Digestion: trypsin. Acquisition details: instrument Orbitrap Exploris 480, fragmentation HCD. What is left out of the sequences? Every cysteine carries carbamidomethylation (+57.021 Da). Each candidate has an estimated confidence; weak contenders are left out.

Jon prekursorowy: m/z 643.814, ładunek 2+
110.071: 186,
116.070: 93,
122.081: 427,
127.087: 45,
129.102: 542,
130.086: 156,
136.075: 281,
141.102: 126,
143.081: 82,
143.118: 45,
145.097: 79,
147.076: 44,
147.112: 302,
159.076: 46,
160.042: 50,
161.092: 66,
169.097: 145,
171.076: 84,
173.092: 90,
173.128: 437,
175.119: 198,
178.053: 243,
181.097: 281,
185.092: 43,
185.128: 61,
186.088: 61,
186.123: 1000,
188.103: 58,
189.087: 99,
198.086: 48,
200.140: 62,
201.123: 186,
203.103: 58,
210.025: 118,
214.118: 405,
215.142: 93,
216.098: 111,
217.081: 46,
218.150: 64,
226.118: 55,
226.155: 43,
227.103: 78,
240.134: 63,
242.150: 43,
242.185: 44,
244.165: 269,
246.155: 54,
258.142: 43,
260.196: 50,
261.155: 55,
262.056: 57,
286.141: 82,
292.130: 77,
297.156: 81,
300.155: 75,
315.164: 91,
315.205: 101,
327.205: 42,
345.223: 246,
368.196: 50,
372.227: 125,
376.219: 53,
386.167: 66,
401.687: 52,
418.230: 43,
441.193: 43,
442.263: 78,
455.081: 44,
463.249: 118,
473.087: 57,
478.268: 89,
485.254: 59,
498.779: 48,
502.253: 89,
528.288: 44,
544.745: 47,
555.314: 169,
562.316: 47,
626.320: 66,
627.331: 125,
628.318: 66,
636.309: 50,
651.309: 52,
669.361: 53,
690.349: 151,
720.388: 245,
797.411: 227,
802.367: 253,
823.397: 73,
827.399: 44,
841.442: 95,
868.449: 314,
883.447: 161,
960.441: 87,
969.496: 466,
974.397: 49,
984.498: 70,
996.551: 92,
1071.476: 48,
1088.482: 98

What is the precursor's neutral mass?
1285.613 Da, obtained as 2 × (m/z − 1.00728).

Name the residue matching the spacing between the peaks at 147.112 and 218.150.
Gap of 71.038 observed, consistent with residue mass 71.037 for alanine (A).

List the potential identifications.
STNTYGTVSGTAK (99%)

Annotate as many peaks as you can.
129.102 (y1-H2O) | 130.086 (y1-NH3) | 136.075 (Y immonium) | 147.112 (y1) | 161.092 (a2) | 171.076 (b2-H2O) | 189.087 (b2) | 200.140 (y2-H2O) | 201.123 (y2-NH3) | 218.150 (y2) | 376.219 (y4) | 386.167 (b4-H2O) | 463.249 (y5) | 562.316 (y6) | 720.388 (y8) | 883.447 (y9) | 984.498 (y10)

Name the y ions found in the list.
y1, y2, y4, y5, y6, y8, y9 and y10.

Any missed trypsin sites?
The peptide contains none.

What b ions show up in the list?
b2.